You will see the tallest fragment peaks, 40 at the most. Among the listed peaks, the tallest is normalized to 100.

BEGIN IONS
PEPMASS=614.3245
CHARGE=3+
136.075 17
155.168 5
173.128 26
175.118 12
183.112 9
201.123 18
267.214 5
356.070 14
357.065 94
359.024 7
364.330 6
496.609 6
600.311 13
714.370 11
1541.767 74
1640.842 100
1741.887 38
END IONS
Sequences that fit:
* VTVNEVNYTDRIVYR [90%]
Formula: C81H129N23O26; Calculated mass: 1839.9479 Da; Error: +2.0 ppm; Bond coverage: 6 of 14; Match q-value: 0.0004; Measured neutral mass: 1839.952 Da; Residues the ladder does not order: E5-V6, N7-Y14
Peaks accounted for: [(136.075, "immonium Y"), (173.128, "a2"), (175.118, "y1"), (183.112, "b2-H2O"), (201.123, "b2"), (600.311, "y9(2+)"), (714.370, "y11(2+)"), (1541.767, "y12"), (1640.842, "y13"), (1741.887, "y14")]

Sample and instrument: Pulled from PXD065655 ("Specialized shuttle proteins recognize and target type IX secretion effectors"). The biological source of the sample is Flavobacterium johnsoniae. The sample: strain: CJ1827 (streptomycin-resistant derivative of ATCC 17061); material: cell lysate; medium: Casitone Yeast Extract (CYE); extract: anti-GFP co-immunoprecipitation after DSSO cross-linking. The proteins had been digested by trypsin. Mass spectrometer: Q Exactive Plus. The software merged each recognised isotope cluster into one peak at charge 1.